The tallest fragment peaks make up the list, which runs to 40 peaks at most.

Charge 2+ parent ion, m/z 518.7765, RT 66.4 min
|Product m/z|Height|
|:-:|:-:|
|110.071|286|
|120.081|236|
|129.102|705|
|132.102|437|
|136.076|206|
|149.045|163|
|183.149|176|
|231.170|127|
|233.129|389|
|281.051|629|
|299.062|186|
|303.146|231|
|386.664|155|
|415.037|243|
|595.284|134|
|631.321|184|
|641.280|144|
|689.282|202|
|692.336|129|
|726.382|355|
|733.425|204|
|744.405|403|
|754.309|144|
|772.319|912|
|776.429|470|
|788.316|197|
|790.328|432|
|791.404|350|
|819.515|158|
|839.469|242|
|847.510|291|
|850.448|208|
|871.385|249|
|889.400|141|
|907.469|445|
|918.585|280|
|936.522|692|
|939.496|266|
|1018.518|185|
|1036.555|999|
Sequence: PYNAPTVKF
Conf.: weak, 55%
Could also be: SVRFDSVGGL (very weak, 15%); PYNAIFSPK (very weak, 10%)
Different peptides fit this precursor.
Neutral mass: 1035.538 Da
Interpreted peaks (best match): y(7) at 776.429, y(8) at 939.496, a(2) at 233.129, Imm-F at 120.081, Imm-Y at 136.076
Looks chimeric with: KYLSGIAHF (2+, m/z 518.29): y(2) at 303.146, y(6) at 631.321, b(7) at 733.425, y(7) at 744.405, y(8) at 907.469

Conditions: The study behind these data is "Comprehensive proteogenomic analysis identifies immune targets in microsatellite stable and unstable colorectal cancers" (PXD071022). The specimen is from Homo sapiens. Recorded for this sample: material: primary tumor tissue (large intestine); clinical group: colorectal adenocarcinoma; extract: HLA class I peptides (W6/32 immunoprecipitation). Protease: none. Acquisition instrument: Orbitrap Ascend.